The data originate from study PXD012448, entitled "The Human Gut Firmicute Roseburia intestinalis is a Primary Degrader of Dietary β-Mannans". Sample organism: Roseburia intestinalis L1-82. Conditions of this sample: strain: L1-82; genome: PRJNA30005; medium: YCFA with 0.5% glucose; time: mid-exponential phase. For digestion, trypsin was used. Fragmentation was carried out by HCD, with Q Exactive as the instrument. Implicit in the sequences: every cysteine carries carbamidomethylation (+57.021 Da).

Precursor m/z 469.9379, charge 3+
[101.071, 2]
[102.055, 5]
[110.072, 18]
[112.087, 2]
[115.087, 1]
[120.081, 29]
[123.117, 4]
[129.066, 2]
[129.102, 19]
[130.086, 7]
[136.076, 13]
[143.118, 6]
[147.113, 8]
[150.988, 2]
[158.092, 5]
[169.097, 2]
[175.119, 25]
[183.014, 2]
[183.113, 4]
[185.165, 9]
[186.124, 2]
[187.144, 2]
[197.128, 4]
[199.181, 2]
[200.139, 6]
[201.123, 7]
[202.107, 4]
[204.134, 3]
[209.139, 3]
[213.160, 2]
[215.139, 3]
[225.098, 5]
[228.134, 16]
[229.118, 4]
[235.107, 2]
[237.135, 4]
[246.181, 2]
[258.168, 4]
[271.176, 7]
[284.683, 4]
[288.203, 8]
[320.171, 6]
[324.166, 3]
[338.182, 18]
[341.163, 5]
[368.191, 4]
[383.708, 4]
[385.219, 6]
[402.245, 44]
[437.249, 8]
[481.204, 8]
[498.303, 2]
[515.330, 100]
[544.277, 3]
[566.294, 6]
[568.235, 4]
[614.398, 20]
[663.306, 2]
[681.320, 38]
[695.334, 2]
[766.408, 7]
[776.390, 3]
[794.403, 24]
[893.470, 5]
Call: LSHVEDLVLNIR (0.99)
Formula: C62H106N18O19 | Mass error: +2.6 ppm | Matched intensity: 76% | Bonds covered: 10 of 11 | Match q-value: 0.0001 | Measured neutral mass: 1406.792 Da | Residues whose order the peaks leave open: L1-S2
Fragment assignments: 515.33 y4, 402.25 y3, 681.32 b6, 175.12 y1, 794.40 b7, 614.40 y5, 338.18 b3, 110.07 H immonium, 228.13 internal LN, 185.17 internal LV-CO, 481.20 internal HVED, 288.20 y2, 437.25 b4, 766.41 a7, 271.18 y2-NH3, 201.12 b2, 200.14 internal LN-CO, 385.22 y3-NH3, 320.17 b3-H2O, 566.29 b5, 341.16 b6++, 102.06 E immonium, 225.10 internal SH, 893.47 b8, 158.09 y1-NH3, 237.14 internal HV, 258.17 y4++, 229.12 internal VE, 183.11 b2-H2O, 324.17 internal SHV, 776.39 b7-H2O, 209.14 internal HV-CO, 663.31 b6-H2O, 213.16 internal LV, 498.30 y4-NH3, 112.09 R-NH3 immonium